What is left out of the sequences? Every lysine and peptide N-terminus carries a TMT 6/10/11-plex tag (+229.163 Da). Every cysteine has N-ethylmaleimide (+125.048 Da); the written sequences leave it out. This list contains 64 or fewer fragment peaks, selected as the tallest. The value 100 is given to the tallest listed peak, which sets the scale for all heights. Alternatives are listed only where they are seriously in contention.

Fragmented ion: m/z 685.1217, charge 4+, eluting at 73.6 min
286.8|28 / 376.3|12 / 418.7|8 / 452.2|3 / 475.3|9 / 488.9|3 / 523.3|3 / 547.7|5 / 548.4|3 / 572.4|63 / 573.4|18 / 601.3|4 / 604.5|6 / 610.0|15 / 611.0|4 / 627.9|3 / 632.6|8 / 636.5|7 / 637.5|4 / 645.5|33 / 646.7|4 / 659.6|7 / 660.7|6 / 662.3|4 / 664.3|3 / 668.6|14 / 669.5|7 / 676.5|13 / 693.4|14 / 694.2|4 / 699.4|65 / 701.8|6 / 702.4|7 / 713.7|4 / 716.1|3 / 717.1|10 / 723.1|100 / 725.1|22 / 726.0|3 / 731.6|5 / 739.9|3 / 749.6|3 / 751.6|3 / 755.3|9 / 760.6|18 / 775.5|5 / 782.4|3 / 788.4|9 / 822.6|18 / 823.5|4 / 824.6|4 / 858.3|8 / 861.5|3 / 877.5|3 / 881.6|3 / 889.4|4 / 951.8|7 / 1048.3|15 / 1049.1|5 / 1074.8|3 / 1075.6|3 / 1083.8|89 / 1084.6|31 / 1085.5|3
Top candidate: MWDLNSNQAIQIAQHDAPVK (prob. 99%)
Modifications: only the fixed ones
Monoisotopic mass: 2736.4423 Da
Error: +5.6 ppm
Share of listed intensity explained: 47%
Backbone bonds with an ion: 13 of 19
Observed mass: 2736.458 Da
Order not fixed by the main ion series: M1-D3, Q11-I12, A13-D16
What each peak is:
286.8|28 y3^2 / 376.3|12 y1 / 418.7|8 unknown / 452.2|3 unknown / 475.3|9 y2 / 488.9|3 unknown / 523.3|3 unknown / 547.7|5 unknown / 548.4|3 unknown / 572.4|63 y3 / 573.4|18 y3 iso1 / 601.3|4 unknown / 604.5|6 unknown / 610.0|15 b8^2 / 611.0|4 unknown / 627.9|3 unknown / 632.6|8 unknown / 636.5|7 unknown / 637.5|4 unknown / 645.5|33 b9^2 / 646.7|4 unknown / 659.6|7 unknown / 660.7|6 unknown / 662.3|4 b3 / 664.3|3 unknown / 668.6|14 y10^2 / 669.5|7 unknown / 676.5|13 unknown / 693.4|14 unknown / 694.2|4 unknown / 699.4|65 unknown / 701.8|6 unknown / 702.4|7 unknown / 713.7|4 unknown / 716.1|3 unknown / 717.1|10 unknown / 723.1|100 unknown / 725.1|22 y11^2 / 726.0|3 unknown / 731.6|5 unknown / 739.9|3 unknown / 749.6|3 unknown / 751.6|3 unknown / 755.3|9 unknown / 760.6|18 y12^2 / 775.5|5 b4 / 782.4|3 unknown / 788.4|9 unknown / 822.6|18 b12^2 / 823.5|4 unknown / 824.6|4 y13^2 / 858.3|8 unknown / 861.5|3 unknown / 877.5|3 y6-18 / 881.6|3 y14^2 / 889.4|4 b5 / 951.8|7 unknown / 1048.3|15 b16^2 / 1049.1|5 unknown / 1074.8|3 unknown / 1075.6|3 unknown / 1083.8|89 b17^2 / 1084.6|31 unknown / 1085.5|3 unknown

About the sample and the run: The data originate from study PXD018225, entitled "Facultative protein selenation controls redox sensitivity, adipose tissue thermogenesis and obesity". The biological material was derived from Mus musculus. Proteolysis was carried out with trypsin. The instrument in this experiment was LTQ Orbitrap Velos; ions were fragmented by CID. Fragment masses are of low resolution, good to about 0.5 m/z.